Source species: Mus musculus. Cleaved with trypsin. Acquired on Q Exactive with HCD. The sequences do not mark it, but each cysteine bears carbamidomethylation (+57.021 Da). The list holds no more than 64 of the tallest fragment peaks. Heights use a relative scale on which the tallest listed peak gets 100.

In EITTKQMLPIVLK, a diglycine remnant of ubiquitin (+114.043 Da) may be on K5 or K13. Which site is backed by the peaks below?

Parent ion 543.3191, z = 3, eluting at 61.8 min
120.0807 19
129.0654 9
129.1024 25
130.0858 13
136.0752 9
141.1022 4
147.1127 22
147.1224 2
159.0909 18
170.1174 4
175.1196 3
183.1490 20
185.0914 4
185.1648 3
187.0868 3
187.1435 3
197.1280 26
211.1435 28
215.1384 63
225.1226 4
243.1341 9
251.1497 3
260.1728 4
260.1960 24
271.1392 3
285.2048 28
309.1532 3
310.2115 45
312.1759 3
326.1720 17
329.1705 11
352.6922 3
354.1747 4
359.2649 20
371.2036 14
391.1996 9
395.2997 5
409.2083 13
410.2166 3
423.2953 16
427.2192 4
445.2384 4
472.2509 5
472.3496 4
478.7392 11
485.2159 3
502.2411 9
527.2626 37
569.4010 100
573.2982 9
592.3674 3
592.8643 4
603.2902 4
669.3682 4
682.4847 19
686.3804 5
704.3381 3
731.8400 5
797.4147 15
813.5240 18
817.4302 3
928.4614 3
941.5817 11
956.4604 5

For y(2) at 260.1960, y(5)²⁺ at 285.2048 and y(5) at 569.4010, K5 gives a match and placement on K13 gives none. The position is K5, as in EITTK[GG]QMLPIVLK.

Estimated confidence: 0.99
Ion assignments: y(1)-H2O 129.1024 | y(1)-NH3 130.0858 | y(1) 147.1127 | int(LP-CO) 183.1490 | int(LP) 211.1435 | a(2) 215.1384 | b(2)-H2O 225.1226 | b(2) 243.1341 | y(2) 260.1960 | y(5)²⁺ 285.2048 | int(PIV) 310.2115 | b(3)-H2O 326.1720 | y(3) 359.2649 | int(K[GG]Q) 371.2036 | int(LPIV) 423.2953 | b(4)-H2O 427.2192 | int(TTK[GG]) 445.2384 | int(TK[GG]Q) 472.2509 | y(4) 472.3496 | int(K[GG]QM) 502.2411 | y(5) 569.4010 | int(TTK[GG]Q) 573.2982 | y(9)²⁺ 592.3674 | y(9)²⁺ iso1 592.8643 | int(TK[GG]QM) 603.2902 | y(6) 682.4847 | b(6)-H2O 797.4147 | y(7) 813.5240 | b(7)-H2O 928.4614 | y(8) 941.5817